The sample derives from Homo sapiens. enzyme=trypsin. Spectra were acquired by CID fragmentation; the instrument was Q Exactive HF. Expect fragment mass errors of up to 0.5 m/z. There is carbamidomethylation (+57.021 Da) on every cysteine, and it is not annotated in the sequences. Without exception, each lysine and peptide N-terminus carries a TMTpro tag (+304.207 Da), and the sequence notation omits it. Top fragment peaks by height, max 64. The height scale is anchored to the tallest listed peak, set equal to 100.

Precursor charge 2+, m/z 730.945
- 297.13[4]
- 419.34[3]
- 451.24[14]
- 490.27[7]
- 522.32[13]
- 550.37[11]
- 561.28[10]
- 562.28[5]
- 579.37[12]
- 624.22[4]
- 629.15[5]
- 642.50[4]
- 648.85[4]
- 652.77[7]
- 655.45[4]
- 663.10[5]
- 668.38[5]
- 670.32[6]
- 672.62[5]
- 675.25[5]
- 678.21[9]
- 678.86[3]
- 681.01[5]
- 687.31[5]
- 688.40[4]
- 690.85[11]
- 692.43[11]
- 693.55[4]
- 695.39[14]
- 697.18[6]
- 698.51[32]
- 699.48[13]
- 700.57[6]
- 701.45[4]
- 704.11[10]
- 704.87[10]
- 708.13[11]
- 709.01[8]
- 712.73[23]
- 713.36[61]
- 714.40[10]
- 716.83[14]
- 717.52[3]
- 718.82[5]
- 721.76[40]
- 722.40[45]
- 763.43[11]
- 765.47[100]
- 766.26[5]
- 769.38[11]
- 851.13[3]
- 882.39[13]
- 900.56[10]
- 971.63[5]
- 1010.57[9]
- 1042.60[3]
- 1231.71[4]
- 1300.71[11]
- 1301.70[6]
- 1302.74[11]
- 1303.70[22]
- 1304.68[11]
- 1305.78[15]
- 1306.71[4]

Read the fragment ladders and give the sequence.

Precursor record: m/z 730.945 | charge 2+ | neutral mass 1459.875 Da.

Beginning at water plus a proton (19.018), read the y ions from the C-terminus:
y1 451.24: +432.22 = K(+304.21)
y2 579.37: +128.13 = Q
y3 692.43: +113.06 = L/I
y4 763.43: +71.00 = A
y5 900.56: +137.13 = H
y6 971.63: +71.07 = A
y7 1042.60: +70.97 = A
Whole peptide (MH+) minus the last y ion: 418.28 = N with the terminal +304.21

b ions, from the N-terminus, starting at a proton (1.007):
b1 419.34: +418.33 = N with the terminal +304.21
b2 490.27: +70.93 = A
b3 561.28: +71.01 = A
b4 698.51: +137.23 = H
b5 769.38: +70.87 = A
b6 882.39: +113.01 = L/I
b7 1010.57: +128.18 = Q
From the last b ion to the whole peptide (MH+ - H2O): 432.30 = K(+304.21)

For the matched peptide, NAAHAIQK, the calculated mass is 1459.876 Da. The ladders do not distinguish L from I.

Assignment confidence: 0.99
Peak assignments:
prec-18(2+) 721.76
b4 698.51
y1 451.24
y7(2+) 522.32
b6 882.39
b4 M+1 699.48
y2 579.37
b5 769.38
y4 763.43
y3 692.43
y5 900.56
b3 561.28
b7 1010.57
b2 490.27
a4 670.32
y6 971.63
y3 M+1 693.55
y7 1042.60
b1 419.34